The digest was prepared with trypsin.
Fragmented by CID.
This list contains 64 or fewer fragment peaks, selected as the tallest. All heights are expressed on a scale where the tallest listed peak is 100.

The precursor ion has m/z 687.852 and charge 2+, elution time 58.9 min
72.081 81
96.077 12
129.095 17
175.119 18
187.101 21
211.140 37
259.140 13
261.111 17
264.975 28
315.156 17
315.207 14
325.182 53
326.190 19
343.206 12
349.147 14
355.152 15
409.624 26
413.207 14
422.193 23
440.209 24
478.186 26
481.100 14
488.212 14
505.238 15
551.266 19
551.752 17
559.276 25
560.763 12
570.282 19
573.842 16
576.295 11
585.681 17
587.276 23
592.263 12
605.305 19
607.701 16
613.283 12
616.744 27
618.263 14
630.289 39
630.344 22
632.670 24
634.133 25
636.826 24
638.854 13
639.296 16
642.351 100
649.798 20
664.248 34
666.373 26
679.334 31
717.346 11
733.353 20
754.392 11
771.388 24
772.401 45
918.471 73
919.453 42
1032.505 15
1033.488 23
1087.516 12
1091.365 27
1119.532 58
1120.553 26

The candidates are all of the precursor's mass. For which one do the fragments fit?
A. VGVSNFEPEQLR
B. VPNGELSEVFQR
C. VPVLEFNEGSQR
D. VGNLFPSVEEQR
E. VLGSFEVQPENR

A

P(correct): 99%
Peak identities:
immonium V 72.08
y1 175.12
b4-H2O 325.18
internal-SNF 349.15
b5-NH3 440.21
internal-NFEP 488.21
y9-H2O++ 551.27
y9-NH3++ 551.75
b6-NH3 587.28
y5 642.35
p-NH3++ 679.33
b7 733.35
y6 771.39
y7 918.47
y8 1032.51
b10 1087.52
y9 1119.53